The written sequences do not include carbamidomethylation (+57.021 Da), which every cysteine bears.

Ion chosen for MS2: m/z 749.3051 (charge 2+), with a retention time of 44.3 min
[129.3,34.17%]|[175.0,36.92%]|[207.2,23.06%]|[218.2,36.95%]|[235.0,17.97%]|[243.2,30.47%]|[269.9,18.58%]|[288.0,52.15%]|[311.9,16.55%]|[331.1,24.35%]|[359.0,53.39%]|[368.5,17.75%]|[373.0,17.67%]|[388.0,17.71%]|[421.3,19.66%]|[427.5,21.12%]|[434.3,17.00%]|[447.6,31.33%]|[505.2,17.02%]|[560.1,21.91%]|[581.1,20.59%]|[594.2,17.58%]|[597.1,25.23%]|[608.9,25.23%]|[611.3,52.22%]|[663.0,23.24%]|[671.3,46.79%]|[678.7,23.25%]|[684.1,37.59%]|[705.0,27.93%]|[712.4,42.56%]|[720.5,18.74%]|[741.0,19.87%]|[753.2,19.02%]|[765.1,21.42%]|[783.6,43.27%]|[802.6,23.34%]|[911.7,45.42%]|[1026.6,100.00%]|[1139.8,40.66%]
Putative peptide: MCMHEMMTIDAK (probable, 90%)
PTMs: only the fixed ones; Share of listed intensity explained: 15%; Bonds covered: 3 of 11; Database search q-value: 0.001; Neutral mass: 1496.596 Da; Order taken from the database: C2-H4, E5-D10, A11-K12
Peak identities: 671.3 b5-H2O | 684.1 y11++ | 218.2 y2 | 129.3 y1-H2O | 560.1 b4

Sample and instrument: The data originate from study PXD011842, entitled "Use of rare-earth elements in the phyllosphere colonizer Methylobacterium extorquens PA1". Taxonomy: Methylorubrum extorquens PA1. Experimental condition: strain: PA1; material: bacterial cells. Digestion was done with trypsin. The spectra come from Orbitrap Fusion, and fragmentation was by HCD. Fragment masses are of low resolution, good to about 0.5 m/z.